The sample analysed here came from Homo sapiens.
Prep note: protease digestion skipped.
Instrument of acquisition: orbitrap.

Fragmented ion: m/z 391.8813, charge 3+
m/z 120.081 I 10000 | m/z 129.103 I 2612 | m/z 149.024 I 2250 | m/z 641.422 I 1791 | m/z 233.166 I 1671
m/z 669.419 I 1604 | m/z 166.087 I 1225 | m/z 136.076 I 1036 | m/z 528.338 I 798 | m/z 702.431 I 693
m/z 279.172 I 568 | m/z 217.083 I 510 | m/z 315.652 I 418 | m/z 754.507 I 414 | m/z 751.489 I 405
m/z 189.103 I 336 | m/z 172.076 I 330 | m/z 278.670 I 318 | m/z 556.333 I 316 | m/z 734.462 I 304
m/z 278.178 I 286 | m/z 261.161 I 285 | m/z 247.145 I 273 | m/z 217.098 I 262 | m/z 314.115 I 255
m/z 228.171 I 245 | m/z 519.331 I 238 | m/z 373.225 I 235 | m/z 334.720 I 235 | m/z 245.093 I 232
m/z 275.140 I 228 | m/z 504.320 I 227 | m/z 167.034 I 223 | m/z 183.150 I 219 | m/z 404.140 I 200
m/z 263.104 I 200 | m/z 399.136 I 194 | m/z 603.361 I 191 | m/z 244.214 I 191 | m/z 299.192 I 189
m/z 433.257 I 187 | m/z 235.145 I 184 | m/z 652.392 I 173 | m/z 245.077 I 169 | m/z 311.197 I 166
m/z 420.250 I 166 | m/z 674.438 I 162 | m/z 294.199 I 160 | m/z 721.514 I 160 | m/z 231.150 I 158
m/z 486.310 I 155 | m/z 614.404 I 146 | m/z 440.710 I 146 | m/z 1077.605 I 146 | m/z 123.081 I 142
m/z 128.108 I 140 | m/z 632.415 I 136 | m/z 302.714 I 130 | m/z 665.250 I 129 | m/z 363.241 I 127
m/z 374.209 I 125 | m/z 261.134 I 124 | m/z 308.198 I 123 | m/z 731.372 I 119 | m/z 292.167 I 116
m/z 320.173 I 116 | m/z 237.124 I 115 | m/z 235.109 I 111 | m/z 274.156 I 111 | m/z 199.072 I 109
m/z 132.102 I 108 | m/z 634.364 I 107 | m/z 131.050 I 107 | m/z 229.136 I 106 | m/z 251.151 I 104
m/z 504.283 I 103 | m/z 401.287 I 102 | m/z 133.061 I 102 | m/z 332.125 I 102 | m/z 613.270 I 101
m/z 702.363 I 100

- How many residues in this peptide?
  9 residues.

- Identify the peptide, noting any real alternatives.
  1. KYVKIFDNF [near certain]

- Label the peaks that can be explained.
  120.081 imm F
166.087 y1
136.076 imm Y
519.331 b4
373.225 b3-H2O
275.140 b2-NH3
504.320 internal-YVKI
263.104 y2-NH3
614.404 b5-H2O
632.415 b5
363.241 a3
374.209 b3-NH3
308.198 b5-NH3^2
292.167 b2
274.156 b2-H2O
504.283 internal-KIFD

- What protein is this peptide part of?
  Zinc finger protein 195 (ZNF195, O14628), residues 220 to 228.

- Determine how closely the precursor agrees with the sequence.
  Computed m/z 391.8816, giving -0.8 ppm error.